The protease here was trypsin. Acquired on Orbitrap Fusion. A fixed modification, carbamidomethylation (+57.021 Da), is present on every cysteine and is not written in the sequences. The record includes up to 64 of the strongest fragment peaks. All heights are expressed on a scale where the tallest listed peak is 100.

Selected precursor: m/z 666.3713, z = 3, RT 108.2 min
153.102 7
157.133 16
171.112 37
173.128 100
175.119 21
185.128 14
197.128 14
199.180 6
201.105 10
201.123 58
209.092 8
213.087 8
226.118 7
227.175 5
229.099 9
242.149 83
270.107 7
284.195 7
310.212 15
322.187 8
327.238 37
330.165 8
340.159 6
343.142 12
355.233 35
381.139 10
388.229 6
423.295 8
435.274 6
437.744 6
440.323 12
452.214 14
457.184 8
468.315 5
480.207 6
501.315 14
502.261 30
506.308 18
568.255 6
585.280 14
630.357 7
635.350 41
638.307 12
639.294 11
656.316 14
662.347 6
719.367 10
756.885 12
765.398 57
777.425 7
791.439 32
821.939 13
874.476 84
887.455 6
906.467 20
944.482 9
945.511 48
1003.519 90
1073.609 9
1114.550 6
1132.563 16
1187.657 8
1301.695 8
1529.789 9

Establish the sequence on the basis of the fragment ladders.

Neutral precursor mass: 1996.092 Da, from m/z 666.3713 at charge 3+.

y ions read from the C-terminal end; the starting point is water plus a proton (19.018):
y1 175.119: +156.101 = R
y3 388.229: +213.110 = a gap (could be G + R, or N + V, in either order)
y4 501.315: +113.086 = L/I
y5 630.357: +129.042 = E
y6 777.425: +147.068 = F
y7 874.476: +97.051 = P
y8 945.511: +71.035 = A
y9 1073.609: +128.098 = K
y10 1187.657: +114.048 = N
y11 1301.695: +114.038 = N
y13 1529.789: +228.094 = a gap (could be D + L/I, or E + V, or M + P, or N + N, in either order)
Delta mass, final y ion to intact peptide (MH+): 467.31 = a gap that this step does not resolve

The b series goes from the N-terminus, and its starting value is a proton (1.007):
b2 171.112: +170.105 = a gap (could be A + V, or G + L/I, in either order)
b3 242.149: +71.037 = A
b4 355.233: +113.084 = L/I
b5 468.315: +113.082 = L/I

These singly charged ions give only part of the sequence: [170.105]ALL[228.094]NNKAPFEL[213.110]R. L stands for leucine or isoleucine, which have the same mass.

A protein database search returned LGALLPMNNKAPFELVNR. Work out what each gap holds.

170.105 = LG (calculated 170.106)
228.094 = PM (calculated 228.093)
213.110 = VN (calculated 213.111)
Its calculated mass is 1996.093 Da, and the precursor gives 1996.092.

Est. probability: 0.99
Peak assignments:
175.119: y1+ +R
388.229: y3+ +VN
501.315: y4+ +L
630.357: y5+ +E
777.425: y6+ +F
874.476: y7+ +P
437.744: y7++
945.511: y8+ +A
1073.609: y9+ +K
1187.657: y10+ +N
1301.695: y11+ +N
1529.789: y13+ +PM
765.398: y13++
821.939: y14++ +L
171.112: b2+ +LG
242.149: b3+ +A
355.233: b4+ +L
468.315: b5+ +L
756.885: y13-NH3++
153.102: b2-H2O+
327.238: a4+
440.323: a5+
343.142: internal PMN
457.184: internal PMNN
585.280: internal PMNNK
656.316: internal PMNNKA